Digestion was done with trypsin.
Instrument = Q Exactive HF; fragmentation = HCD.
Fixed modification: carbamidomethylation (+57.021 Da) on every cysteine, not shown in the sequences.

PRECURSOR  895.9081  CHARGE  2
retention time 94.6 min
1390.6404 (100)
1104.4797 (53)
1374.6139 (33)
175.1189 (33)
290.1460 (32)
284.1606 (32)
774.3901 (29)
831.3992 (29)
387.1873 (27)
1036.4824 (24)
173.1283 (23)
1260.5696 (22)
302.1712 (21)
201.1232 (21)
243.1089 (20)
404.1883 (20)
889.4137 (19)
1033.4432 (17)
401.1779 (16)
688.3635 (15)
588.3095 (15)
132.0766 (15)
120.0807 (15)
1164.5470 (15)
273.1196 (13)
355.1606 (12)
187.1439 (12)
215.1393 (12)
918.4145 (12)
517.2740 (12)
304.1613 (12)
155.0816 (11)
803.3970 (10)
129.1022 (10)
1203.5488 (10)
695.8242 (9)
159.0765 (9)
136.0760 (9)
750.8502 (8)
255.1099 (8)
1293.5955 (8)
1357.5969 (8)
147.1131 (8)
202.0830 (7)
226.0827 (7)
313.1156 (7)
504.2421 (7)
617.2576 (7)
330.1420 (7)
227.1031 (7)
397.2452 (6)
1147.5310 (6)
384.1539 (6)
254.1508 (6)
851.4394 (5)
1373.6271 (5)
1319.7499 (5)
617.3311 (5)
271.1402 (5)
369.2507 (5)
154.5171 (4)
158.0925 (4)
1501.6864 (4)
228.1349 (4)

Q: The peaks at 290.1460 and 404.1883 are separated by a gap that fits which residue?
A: Gap of 114.0423 observed, consistent with residue mass 114.0429 for asparagine (N).

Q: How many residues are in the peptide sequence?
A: The peptide is 15 residues long.

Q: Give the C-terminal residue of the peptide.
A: The residue is arginine (R).

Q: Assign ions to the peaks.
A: 120.0807 -> imm(F); 158.0925 -> y1-NH3; 159.0765 -> b2; 175.1189 -> y1; 202.0830 -> int(SN); 227.1031 -> int(PE); 228.1349 -> int(IN); 243.1089 -> int(NQ); 255.1099 -> b3-H2O; 273.1196 -> b3; 290.1460 -> y2; 330.1420 -> int(SNQ); 355.1606 -> int(QPE); 384.1539 -> b4-NH3; 401.1779 -> b4; 404.1883 -> y3; 517.2740 -> y4; 588.3095 -> y5; 617.2576 -> int(PEQFD); 695.8242 -> y11 2+; 750.8502 -> y12-H2O 2+; 774.3901 -> y6; 889.4137 -> y7; 1036.4824 -> y8; 1164.5470 -> y9; 1293.5955 -> y10; 1390.6404 -> y11

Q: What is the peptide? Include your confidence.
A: ASNQPEQFDWAINDR, probability 99%

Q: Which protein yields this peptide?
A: ATPase family AAA domain-containing protein 3A (ATAD3A, Q9NVI7), residues 452 to 466.

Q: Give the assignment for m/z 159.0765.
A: The identity of the m/z 159.0765 peak is b2: the first 2 residues (AS), charge 1+.

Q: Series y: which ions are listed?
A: y1, y2, y3, y4, y5, y6, y7, y8, y9, y10 and y11.

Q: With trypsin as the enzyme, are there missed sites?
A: No, none.